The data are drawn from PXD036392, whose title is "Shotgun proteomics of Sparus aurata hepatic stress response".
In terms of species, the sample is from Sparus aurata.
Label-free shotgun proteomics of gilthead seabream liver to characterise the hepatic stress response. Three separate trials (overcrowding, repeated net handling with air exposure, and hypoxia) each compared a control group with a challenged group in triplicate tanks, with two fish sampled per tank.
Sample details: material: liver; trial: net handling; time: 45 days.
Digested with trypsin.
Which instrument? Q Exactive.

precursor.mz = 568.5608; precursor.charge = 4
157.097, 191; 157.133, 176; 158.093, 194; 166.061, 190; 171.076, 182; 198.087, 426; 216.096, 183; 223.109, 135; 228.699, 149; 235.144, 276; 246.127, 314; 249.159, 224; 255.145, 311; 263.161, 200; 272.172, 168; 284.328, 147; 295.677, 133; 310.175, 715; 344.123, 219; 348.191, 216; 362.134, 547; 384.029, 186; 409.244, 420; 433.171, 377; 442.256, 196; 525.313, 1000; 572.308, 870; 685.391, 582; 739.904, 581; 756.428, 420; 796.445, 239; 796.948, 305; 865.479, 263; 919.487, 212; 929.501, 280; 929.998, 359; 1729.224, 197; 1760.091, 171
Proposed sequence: VGSAVEHLNVGDRVAIEPGVPR (good, 90%)
Modified residues: none
Formula: C98H163N31O31
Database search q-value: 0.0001
Protein's organism: Sparus aurata
Observed mass: 2270.214 Da
Labelled peaks: 272.172 -> y2 +PR, 525.313 -> y5 +PGV, 263.161 -> y5²⁺, 739.904 -> y14²⁺, 796.445 -> y15²⁺ +L, 929.501 -> y17²⁺ +EH, 157.097 -> b2 +VG, 158.093 -> y1-NH3, 255.145 -> y2-NH3, 198.087 -> internal-GSA-H2O, 216.096 -> internal-GSA, 796.948 -> y15²⁺ M+1, 929.998 -> y17²⁺ M+1